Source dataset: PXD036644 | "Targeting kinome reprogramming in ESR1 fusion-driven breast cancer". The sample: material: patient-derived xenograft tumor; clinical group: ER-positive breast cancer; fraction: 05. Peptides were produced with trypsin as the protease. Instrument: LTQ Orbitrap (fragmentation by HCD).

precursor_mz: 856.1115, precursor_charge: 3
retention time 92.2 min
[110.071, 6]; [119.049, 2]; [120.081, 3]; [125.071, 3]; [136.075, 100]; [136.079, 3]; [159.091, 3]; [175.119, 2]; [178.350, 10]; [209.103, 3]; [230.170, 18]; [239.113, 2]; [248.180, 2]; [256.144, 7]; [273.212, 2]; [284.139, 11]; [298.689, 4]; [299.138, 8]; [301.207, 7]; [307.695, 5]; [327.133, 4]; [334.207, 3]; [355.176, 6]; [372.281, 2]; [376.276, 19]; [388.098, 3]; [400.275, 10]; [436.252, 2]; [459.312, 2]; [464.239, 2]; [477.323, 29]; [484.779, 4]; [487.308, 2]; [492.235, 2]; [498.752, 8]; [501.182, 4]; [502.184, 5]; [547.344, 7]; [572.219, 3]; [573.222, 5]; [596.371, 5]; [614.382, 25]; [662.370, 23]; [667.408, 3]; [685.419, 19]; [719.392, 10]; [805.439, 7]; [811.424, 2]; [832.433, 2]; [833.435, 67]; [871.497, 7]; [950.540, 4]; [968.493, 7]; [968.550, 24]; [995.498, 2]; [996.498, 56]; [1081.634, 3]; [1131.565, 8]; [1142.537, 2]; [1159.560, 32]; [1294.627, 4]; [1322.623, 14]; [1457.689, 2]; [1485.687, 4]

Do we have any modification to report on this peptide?
Yes, a TMT 6/10/11-plex tag on the N-terminus and a TMT 6/10/11-plex tag on K17.

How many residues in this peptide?
17 residues in total.

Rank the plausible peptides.
[+229.1629]-AVFDGNYYYYLPWAHTK[+229.1629]
ID confidence: 99%

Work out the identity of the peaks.
136.075 → imm. Y
833.435 → b6
996.498 → b7
1159.560 → b8
477.323 → y2
614.382 → y3
968.550 → y6
662.370 → b4
685.419 → y4
376.276 → y1
230.170 → cleaved tag
1322.623 → b9
284.139 → int(PW)
400.275 → b2
719.392 → b5
299.138 → int(YY-CO)
1131.565 → a8
871.497 → y5
256.144 → int(PW-CO)
547.344 → b3
301.207 → b1
805.439 → a6
355.176 → int(PWA)
110.071 → imm. H
596.371 → y3-H2O
307.695 → y3++
950.540 → y6-H2O
484.779 → y6++
327.133 → int(YY)
298.689 → y3-H2O++
1294.627 → a9
1485.687 → b10
159.091 → imm. W
209.103 → int(AH)
334.207 → y4-H2O++
1081.634 → y7
120.081 → imm. F
667.408 → y4-H2O
459.312 → y2-H2O
1457.689 → a10
273.212 → a1
1142.537 → b8-NH3
239.113 → int(HT)
492.235 → int(PWAH)
372.281 → a2
436.252 → y5++

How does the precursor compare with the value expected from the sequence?
The m/z should be 856.1106 in theory, so the error is +1.1 ppm.

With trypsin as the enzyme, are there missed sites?
Missed cleavages: none.

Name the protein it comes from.
Myoferlin (MYOF, Q9NZM1, Homo sapiens), residues 622 to 638; it is shared, with other genes numbering 1.